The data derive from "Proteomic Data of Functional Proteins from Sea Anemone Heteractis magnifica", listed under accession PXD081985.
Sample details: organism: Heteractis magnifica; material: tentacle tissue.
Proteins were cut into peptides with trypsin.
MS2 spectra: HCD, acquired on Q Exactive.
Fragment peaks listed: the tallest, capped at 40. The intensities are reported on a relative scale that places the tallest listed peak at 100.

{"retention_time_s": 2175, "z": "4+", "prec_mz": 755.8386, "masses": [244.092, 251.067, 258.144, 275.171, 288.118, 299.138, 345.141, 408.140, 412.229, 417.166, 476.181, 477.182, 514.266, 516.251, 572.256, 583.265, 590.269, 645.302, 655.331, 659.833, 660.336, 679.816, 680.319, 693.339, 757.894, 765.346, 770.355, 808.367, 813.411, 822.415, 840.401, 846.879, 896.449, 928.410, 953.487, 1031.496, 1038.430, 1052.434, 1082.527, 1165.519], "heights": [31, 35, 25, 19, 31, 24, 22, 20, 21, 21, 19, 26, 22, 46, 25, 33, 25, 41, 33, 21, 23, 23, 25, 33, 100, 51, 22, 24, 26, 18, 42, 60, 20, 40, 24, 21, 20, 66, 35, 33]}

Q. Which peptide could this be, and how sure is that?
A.
* KADQAMYEDLYYGNPYRGDN[Deamidated]GWHQK | 0.98

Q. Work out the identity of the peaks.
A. 244.092 = int DQ, 258.144 = y2-NH3, 275.171 = y2, 408.140 = int YED, 412.229 = y3, 514.266 = b5, 583.265 = b10++, 645.302 = b6, 655.331 = y5, 679.816 = y11++, 680.319 = y11++ isotope, 765.346 = y13++, 770.355 = y6, 808.367 = b7, 846.879 = y14++, 928.410 = y15++, 1052.434 = b9, 1165.519 = b10

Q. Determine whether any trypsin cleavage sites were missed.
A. Yes, 2: after K1 and R17.

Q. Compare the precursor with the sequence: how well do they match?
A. Since the calculated m/z is 755.8372, the error works out to +1.9 ppm.

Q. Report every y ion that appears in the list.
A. y2, y3, y5, y6, y11, y13, y14 and y15.

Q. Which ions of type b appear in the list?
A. b5, b6, b7, b9 and b10.